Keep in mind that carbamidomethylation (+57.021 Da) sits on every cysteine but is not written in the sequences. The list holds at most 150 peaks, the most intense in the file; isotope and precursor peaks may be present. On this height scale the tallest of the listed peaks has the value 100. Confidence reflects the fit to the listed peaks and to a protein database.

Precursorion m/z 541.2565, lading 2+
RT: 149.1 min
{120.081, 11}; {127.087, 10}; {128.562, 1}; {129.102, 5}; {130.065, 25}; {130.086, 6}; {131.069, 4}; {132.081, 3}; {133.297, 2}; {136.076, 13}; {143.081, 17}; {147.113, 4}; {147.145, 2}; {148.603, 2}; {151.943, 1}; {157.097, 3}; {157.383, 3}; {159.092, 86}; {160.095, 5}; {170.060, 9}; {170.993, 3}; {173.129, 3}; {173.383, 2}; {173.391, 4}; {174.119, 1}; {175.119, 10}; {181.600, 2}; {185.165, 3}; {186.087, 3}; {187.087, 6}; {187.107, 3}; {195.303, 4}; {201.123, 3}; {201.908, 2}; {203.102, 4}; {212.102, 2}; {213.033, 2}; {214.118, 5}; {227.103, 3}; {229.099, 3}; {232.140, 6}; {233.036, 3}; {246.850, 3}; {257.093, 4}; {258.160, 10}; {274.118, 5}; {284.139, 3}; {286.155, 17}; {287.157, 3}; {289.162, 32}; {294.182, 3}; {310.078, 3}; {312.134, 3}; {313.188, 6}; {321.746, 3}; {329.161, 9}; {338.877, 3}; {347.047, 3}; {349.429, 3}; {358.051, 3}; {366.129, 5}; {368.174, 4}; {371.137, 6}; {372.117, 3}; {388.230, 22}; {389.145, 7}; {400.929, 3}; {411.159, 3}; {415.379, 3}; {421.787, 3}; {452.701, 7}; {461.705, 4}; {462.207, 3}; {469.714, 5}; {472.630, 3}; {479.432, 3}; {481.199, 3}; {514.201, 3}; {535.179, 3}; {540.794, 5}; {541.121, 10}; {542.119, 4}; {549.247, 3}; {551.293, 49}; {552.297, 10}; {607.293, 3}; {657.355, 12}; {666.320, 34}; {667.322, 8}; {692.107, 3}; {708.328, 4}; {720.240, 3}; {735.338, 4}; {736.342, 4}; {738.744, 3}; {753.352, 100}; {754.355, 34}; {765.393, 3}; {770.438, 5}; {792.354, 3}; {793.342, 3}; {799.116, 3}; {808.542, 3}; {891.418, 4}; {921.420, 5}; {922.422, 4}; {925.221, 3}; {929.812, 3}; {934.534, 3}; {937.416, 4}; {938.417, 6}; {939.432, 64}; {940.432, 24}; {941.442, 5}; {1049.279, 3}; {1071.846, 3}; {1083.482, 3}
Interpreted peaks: internal VG-CO (129.102), imm(Y) (136.076), b1 (143.081), internal VG (157.097), imm(W) (159.092), imm(W) iso1 (160.095), y1 (175.119), internal VGG (214.118), y2 (232.140), internal WS (274.118), y3 (289.162), b2 (329.161), internal SDY (366.129), y7-H2O++ (368.174), internal WSD-H2O (371.137), y4 (388.230), internal WSD (389.145), y8-NH3++ (461.705), y8-NH3++ iso1 (462.207), y5 (551.293), y5 iso1 (552.297), y6 (666.320), y6 iso1 (667.322), y7-H2O (735.338), y7-H2O iso1 (736.342), y7 (753.352), y7 iso1 (754.355), y8-H2O (921.420), y8-H2O iso1 (922.422), y8 (939.432), y8 iso1 (940.432), y8 iso2 (941.442)
Sequence: [+43.0058]-VWSDYVGGR - 80%
Precursor neutral mass: 1080.498 Da

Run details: Sample details: organism: human gut microbiota; material: fecal microbes (stool). Enzyme used for proteolysis: trypsin. Fragmentation: HCD; instrument: Orbitrap Fusion.